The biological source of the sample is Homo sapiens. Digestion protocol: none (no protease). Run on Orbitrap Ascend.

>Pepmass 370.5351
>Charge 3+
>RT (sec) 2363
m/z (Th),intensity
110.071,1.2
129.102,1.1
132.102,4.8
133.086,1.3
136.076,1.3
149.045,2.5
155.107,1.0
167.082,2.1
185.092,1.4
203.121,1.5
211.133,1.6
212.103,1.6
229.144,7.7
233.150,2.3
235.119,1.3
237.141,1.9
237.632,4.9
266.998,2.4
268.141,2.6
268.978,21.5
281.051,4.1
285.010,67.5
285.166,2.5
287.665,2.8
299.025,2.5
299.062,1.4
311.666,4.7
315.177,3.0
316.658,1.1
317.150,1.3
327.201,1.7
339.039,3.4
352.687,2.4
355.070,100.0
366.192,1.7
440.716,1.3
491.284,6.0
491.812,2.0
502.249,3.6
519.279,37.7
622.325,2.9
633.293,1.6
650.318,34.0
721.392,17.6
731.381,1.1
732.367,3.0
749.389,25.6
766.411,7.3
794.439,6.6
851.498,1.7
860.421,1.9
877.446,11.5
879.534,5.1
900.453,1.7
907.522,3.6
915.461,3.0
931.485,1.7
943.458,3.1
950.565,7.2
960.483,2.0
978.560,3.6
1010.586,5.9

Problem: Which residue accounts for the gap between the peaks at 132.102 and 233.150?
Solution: Gap 101.048: threonine (T), residue mass 101.048.

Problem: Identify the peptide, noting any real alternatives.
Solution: QRPHMVQTL (prob. 0.99)

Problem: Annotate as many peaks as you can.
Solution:
m/z 110.071: H immonium
m/z 132.102: y(1)
m/z 233.150: y(2)
m/z 268.141: b(2)-NH3
m/z 285.166: b(2)
m/z 316.658: b(5)-H2O^2
m/z 317.150: b(5)-NH3^2
m/z 366.192: b(6)-H2O^2
m/z 491.284: a(4)
m/z 502.249: b(4)-NH3
m/z 519.279: b(4)
m/z 622.325: a(5)
m/z 633.293: b(5)-NH3
m/z 650.318: b(5)
m/z 721.392: a(6)
m/z 731.381: b(6)-H2O
m/z 732.367: b(6)-NH3
m/z 749.389: b(6)
m/z 860.421: b(7)-NH3
m/z 877.446: b(7)
m/z 960.483: b(8)-H2O

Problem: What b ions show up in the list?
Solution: b2, b4, b5, b6 and b7.

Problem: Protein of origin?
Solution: Receptor-type tyrosine-protein phosphatase alpha (PTPRA, P18433), residues 770 to 778; it is shared, with other genes numbering 1.

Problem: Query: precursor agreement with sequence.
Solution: That is an error of +2.1 ppm, since the calculated m/z is 370.5343.